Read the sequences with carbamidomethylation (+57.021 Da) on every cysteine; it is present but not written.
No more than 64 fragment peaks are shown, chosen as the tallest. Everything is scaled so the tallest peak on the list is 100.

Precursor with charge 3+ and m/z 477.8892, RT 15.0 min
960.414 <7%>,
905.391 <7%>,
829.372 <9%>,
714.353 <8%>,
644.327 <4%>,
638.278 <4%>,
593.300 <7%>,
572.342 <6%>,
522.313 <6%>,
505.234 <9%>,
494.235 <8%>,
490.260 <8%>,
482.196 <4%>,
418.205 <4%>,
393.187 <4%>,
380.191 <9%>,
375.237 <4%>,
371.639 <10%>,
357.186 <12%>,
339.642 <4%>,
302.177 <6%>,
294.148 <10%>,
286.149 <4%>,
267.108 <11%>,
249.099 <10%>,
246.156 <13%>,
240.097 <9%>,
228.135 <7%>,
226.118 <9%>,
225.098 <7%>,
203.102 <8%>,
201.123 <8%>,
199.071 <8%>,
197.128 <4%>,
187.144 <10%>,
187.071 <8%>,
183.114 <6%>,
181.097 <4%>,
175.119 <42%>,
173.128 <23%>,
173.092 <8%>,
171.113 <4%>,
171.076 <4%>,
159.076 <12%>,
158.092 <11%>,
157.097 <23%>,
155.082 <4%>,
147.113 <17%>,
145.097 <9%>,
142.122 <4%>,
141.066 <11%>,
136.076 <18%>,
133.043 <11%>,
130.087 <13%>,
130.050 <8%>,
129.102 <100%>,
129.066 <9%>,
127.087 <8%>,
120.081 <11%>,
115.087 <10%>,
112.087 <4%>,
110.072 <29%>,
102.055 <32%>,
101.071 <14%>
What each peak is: [(175.12, "y1"), (375.24, "y3"), (490.26, "y4"), (714.35, "y6"), (829.37, "y7"), (960.41, "y8"), (158.09, "y1-NH3"), (197.13, "b2-H2O"), (187.14, "a2"), (101.07, "immonium Q"), (102.06, "immonium E"), (110.07, "immonium H"), (112.09, "immonium R-NH3")]
Suggested sequence: LTEQMDSHDVTR [secure, 99%]
Mods: none
Calculated monoisotopic mass: 1430.6460 Da
Error: -0.2 ppm
Protein: AB hydrolase-1 domain-containing protein (PTTT1_LOCUS34628, A0A8J9X701)
Protein's organism: Phaeodactylum tricornutum
Precursor neutral mass: 1430.646 Da
Residues whose order the peaks leave open: L1-Q4, S7-H8, V10-T11

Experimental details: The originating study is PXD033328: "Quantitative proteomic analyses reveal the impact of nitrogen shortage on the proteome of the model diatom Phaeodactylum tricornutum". The biological source of the sample is Phaeodactylum tricornutum. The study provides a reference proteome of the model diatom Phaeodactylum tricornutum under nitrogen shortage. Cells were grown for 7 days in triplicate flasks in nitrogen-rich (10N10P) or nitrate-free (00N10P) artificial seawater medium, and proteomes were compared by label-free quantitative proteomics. Conditions of this sample: strain: Pt1 CCMP2561; material: cells; time: 7 days. Protease used: trypsin. Recorded with HCD fragmentation (instrument: Q Exactive HF).